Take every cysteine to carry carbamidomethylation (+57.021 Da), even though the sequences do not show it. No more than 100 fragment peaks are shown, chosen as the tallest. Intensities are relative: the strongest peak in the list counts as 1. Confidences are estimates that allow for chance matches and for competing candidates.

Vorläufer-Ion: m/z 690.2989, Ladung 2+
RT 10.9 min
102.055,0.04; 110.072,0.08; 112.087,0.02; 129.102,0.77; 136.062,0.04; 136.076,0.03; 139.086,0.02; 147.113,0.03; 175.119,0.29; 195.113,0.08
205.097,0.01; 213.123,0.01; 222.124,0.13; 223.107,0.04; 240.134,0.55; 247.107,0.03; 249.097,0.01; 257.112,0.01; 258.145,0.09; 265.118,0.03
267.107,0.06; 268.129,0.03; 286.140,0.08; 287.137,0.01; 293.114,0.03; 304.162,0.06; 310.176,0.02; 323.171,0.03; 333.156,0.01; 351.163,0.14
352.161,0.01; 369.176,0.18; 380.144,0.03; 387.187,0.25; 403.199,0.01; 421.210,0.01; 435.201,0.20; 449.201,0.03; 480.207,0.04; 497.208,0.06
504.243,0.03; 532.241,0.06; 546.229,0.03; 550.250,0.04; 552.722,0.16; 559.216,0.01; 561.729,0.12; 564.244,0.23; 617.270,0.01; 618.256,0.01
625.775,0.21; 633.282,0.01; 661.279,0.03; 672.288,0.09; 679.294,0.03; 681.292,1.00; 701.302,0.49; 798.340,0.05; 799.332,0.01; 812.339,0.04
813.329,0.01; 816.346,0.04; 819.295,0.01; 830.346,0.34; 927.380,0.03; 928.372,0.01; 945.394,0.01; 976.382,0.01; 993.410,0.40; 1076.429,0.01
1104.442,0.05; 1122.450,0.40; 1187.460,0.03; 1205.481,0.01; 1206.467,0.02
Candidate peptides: {"EKEYEHEMER": 0.99}
Calculated monoisotopic mass: 1378.5823 Da
Mass error: +0.7 ppm
Intensity explained: 77%
Protein: Max-binding protein MNT (MNT, Q99583)
Location: 275-284
Taxon: Homo sapiens
Observed mass: 1378.583 Da
Order taken from the database: none
Interpreted peaks:
m/z 681.292: parent-H2O++
m/z 240.134: b2-H2O
m/z 701.302: y5
m/z 993.410: y7
m/z 1122.450: y8
m/z 830.346: y6
m/z 175.119: y1
m/z 387.187: b3
m/z 564.244: y4
m/z 625.775: y9++
m/z 435.201: y3
m/z 369.176: b3-H2O
m/z 552.722: y8-H2O++
m/z 561.729: y8++
m/z 258.145: b2
m/z 110.072: imm. H
m/z 304.162: y2
m/z 267.107: internal EH
m/z 497.208: y7++
m/z 532.241: b4-H2O
m/z 1104.442: y8-H2O
m/z 798.340: b6-H2O
m/z 102.055: a1
m/z 550.250: b4
m/z 812.339: y6-H2O
m/z 816.346: b6
m/z 927.380: b7-H2O
m/z 265.118: internal EY-CO
m/z 293.114: internal EY
m/z 679.294: b5
m/z 1187.460: b9-H2O
m/z 546.229: y4-H2O
m/z 661.279: b5-H2O
m/z 136.076: imm. Y
m/z 112.087: imm. R-NH3
m/z 799.332: b6-NH3
m/z 1205.481: b9
m/z 928.372: b7-NH3
m/z 421.210: internal KEY
m/z 249.097: internal EH-H2O
m/z 945.394: b7
m/z 1076.429: b8
m/z 559.216: internal EYEH
m/z 287.137: y2-NH3
m/z 976.382: y7-NH3
m/z 403.199: internal KEY-H2O

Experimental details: Taxon: Homo sapiens. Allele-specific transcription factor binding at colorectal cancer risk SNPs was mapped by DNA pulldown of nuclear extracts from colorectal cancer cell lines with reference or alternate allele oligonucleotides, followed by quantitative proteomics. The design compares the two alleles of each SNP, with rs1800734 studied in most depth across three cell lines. Protein digestion was performed with trypsin. Fragmentation mode: HCD.